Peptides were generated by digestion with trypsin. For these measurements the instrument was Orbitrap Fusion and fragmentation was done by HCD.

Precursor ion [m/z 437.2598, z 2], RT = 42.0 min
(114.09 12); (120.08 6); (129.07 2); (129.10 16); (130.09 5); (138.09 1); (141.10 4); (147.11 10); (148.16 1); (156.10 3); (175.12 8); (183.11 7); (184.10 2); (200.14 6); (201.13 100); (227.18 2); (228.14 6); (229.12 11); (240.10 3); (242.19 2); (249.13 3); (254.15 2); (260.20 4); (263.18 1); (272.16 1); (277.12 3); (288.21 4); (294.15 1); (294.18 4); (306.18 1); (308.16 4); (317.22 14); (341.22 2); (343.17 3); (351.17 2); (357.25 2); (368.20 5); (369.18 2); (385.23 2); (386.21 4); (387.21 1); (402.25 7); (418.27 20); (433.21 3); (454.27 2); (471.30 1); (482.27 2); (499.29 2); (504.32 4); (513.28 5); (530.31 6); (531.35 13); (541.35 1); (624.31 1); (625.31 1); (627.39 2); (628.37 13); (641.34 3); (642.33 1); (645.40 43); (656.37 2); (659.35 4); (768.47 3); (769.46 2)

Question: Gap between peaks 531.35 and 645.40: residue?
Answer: The distance between the peaks is 114.05, which fits the residue mass of asparagine (N), 114.04.

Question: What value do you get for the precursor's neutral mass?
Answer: 872.505 Da, the result of (m/z minus 1.00728) times 2.

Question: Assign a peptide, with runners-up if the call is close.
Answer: DLNLTGLK - confident

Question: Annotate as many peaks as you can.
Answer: 147.11 = y1 +K, 260.20 = y2 +L, 317.22 = y3 +G, 418.27 = y4 +T, 531.35 = y5 +L, 645.40 = y6 +N, 229.12 = b2 +DL, 343.17 = b3 +N, 129.10 = y1-H2O, 130.09 = y1-NH3, 242.19 = y2-H2O, 627.39 = y6-H2O, 628.37 = y6-NH3, 201.13 = a2, 200.14 = LN-CO internal, 228.14 = LN internal, 254.15 = LTG-H2O internal, 272.16 = LTG internal, 341.22 = LNL internal, 386.21 = NLTG internal

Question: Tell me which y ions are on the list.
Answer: y1, y2, y3, y4, y5 and y6.

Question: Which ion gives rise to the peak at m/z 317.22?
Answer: m/z: 317.22 | Ion: y3 | Description: the last 3 residues (GLK), charge 1+